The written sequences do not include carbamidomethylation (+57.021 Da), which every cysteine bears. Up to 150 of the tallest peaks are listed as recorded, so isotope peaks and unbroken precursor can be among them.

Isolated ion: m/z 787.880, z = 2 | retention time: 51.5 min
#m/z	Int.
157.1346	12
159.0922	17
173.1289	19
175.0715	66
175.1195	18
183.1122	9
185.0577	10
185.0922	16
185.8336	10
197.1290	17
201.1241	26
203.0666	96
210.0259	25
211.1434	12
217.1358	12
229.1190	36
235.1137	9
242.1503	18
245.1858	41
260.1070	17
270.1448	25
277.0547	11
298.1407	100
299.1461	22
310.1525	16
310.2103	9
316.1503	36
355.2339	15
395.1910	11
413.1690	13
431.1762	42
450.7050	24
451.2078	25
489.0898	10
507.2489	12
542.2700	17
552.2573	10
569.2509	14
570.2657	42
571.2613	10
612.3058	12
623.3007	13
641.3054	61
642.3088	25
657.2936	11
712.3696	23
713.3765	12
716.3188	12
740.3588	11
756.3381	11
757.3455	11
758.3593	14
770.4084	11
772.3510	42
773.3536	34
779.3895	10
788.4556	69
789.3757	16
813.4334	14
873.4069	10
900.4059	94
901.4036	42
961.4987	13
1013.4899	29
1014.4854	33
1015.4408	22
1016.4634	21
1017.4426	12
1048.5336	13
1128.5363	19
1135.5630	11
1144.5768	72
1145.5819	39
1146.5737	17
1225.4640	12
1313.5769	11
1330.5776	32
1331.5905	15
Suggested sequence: DSLDPSFTHAMQLL
Conf.: good
Modifications: none | Theoretical neutral mass: 1573.7446 Da | Share of listed intensity explained: 42% | Cleavages seen: 6 of 13 | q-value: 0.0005 | From protein: KH domain-containing, RNA-binding, signal transduction-associated protein 1 (KHDRBS1, Q07666) | Position in protein: 112-125 | Species: Homo sapiens | Peptide ends: one end was not made by the enzyme | Residues whose order the peaks leave open: D1-S2, P5-F7, H9-Q12
Peaks accounted for: a2 = 175.07 | b2-H2O = 185.06 | b2 = 203.07 | y2 = 245.19 | b3-H2O = 298.14 | b3-H2O isotope = 299.15 | internal THA = 310.15 | b3 = 316.15 | y3-H2O = 355.23 | b4-H2O = 413.17 | b4 = 431.18 | internal PSFTH = 570.27 | internal PSFTHA = 641.31 | internal PSFTHA isotope = 642.31 | y6 = 712.37 | y6 isotope = 713.38 | y7 = 813.43 | y10 = 1144.58 | y10 isotope = 1145.58 | b12 = 1330.58 | b12 isotope = 1331.59

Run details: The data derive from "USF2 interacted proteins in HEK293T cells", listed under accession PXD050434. Biological source: Homo sapiens. Sample details: strain: HEK293T; material: cells; genotype: overexpression of GFP-USF2; treatment: GFP-Trap pull-down (bait GFP-USF2); extract: GFP-Trap eluate. Digestion was done with trypsin. Instrument and fragmentation method: Orbitrap Exploris 240, HCD.